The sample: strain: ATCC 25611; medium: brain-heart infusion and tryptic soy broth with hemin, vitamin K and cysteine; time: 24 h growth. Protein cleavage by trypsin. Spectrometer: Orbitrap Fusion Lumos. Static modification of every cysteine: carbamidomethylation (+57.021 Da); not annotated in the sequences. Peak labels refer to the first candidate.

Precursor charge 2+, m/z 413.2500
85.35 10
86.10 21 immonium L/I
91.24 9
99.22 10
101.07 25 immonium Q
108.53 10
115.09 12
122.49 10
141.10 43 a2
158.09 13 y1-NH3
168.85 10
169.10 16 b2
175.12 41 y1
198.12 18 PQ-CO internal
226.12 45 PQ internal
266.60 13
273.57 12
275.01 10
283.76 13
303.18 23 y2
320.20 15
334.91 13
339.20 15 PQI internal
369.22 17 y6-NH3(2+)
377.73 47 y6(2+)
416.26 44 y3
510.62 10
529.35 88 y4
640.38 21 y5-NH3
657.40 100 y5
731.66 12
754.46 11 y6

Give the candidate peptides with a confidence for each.
APQIIQR
Match probability: 99%